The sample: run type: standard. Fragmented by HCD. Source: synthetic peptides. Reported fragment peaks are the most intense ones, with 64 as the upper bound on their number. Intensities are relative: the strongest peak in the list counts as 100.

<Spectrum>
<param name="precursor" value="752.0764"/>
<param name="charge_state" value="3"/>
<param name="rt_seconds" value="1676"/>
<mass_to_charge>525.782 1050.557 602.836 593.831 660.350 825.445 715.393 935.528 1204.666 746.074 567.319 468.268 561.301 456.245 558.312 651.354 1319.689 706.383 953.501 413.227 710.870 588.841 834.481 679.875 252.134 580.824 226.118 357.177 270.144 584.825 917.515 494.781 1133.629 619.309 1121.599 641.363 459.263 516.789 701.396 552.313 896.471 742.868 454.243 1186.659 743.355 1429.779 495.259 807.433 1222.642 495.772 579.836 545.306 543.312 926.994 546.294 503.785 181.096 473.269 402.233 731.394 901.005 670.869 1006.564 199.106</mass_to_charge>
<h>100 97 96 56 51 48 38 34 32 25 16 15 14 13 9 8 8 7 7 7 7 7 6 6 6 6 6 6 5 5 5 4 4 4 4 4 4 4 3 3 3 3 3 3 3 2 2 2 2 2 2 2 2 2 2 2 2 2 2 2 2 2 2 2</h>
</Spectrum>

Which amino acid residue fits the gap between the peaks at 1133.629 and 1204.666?
Spacing 71.037 -> alanine (A), residue mass 71.037.

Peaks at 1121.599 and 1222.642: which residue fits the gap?
Spacing 101.043 -> threonine (T), residue mass 101.048.

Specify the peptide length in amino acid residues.
24 amino acid residues.

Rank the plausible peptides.
STHKPVALTPTAPGAPSPAAGPTK - confident

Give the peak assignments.
y12^2	525.782
y12	1050.557
b12^2	602.836
b12-H2O^2	593.831
y15^2	660.350
y9	825.445
b15^2	715.393
b9	935.528
b12	1204.666
parent-H2O^3	746.074
b11^2	567.319
b9^2	468.268
y13^2	561.301
y5-NH3	456.245
b11-H2O^2	558.312
y15	1319.689
b15-H2O^2	706.383
y11	953.501
y9^2	413.227
y16^2	710.870
b8	834.481
b14^2	679.875
PTA-H2O internal	252.134
APG internal	226.118
PTA internal	270.144
b9-H2O	917.515
b11	1133.629
y13	1121.599
y7	641.363
b9-H2O^2	459.263
b10^2	516.789
b4	454.243
b12-H2O	1186.659
b15	1429.779
PTAPGA internal	495.259
b17^2	807.433
y14	1222.642
b20^2	926.994
TP-H2O internal	181.096
y5	473.269
y4	402.233
b14-H2O^2	670.869
TP internal	199.106

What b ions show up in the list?
b4, b8, b9, b10, b11, b12, b14, b15, b17 and b20.